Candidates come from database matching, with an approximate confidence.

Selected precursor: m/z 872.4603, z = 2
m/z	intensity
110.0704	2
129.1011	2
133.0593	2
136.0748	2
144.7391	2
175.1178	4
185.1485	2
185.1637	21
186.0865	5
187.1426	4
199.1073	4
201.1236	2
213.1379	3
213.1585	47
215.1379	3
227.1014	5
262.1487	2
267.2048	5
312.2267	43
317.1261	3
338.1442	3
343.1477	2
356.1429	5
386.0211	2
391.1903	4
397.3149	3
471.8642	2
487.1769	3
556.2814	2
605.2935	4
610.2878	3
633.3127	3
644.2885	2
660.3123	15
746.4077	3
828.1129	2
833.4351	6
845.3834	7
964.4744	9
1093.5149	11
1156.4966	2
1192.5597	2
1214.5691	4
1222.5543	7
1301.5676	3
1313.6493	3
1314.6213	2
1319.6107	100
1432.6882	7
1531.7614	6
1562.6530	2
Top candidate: IVVIPEEMSILESER
Probability correct: 50%
Other possibilities: LVVIPEEMSILESER (confidence 50%)
These differ only by I and L, which have the same mass.
Measured neutral mass: 1742.906 Da
Assigned peaks (first sequence):
y1 175.1178
a2 185.1637
internal PE-CO 199.1073
internal SI 201.1236
b2 213.1585
internal PE 227.1014
b3 312.2267
internal PEE 356.1429
y3 391.1903
y5 633.3127
y11²⁺ 660.3123
y6 746.4077
y7 833.4351
y8 964.4744
y9 1093.5149
y10 1222.5543
y11 1319.6107
y12 1432.6882
y13 1531.7614

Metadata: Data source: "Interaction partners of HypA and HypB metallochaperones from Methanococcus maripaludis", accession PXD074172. The material is from Methanococcus maripaludis. Conditions of this sample: material: Strep-Tactin affinity-purified protein complexes. Cleaved with trypsin. Source instrument: Orbitrap Fusion Lumos.